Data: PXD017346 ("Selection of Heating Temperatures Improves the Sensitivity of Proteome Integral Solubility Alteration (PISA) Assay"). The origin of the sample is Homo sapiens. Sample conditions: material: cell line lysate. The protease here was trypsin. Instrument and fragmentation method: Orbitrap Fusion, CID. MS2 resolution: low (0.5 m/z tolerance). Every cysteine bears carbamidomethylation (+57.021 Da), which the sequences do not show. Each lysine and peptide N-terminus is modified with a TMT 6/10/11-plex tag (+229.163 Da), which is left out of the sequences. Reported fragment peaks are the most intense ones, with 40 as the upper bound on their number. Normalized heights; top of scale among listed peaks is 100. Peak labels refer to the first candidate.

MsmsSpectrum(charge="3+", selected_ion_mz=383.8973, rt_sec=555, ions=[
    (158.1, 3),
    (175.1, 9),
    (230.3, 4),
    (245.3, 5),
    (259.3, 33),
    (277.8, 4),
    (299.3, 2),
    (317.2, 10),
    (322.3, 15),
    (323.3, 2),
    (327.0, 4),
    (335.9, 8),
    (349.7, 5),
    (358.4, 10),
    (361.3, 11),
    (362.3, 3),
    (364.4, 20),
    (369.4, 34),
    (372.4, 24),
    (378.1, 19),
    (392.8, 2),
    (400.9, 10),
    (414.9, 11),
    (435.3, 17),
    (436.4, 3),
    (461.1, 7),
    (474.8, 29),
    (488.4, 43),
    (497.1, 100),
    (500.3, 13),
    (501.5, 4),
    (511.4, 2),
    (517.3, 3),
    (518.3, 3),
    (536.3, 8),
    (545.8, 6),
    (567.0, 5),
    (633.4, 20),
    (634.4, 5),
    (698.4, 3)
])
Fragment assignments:
158.1: y1-NH3
175.1: y1
259.3: b2^2+
317.2: y5^2+
322.3: y2
358.4: b4^2+
361.3: b1
362.3: b1 13C
378.1: parent-H2O^3+
414.9: b5^2+
435.3: y3
436.4: y3 13C
488.4: b6^2+
500.3: b2-NH3
501.5: b2-NH3 13C
517.3: b2
518.3: y4-H2O
536.3: y4
633.4: y5
634.4: y5 13C
698.4: b4-NH3
ID: MRPTLFR
Match probability: 0.99
Mods: only the fixed ones
Chemical formula: C49[13C]4H89N14[15N]O11S
Precursor mass error: +0.8 ppm
Intensity explained: 47%
Cleavages seen: 6 of 6
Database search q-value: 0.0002
Taxon: Homo sapiens
Neutral mass: 1148.670 Da
Order not fixed by the main ion series: none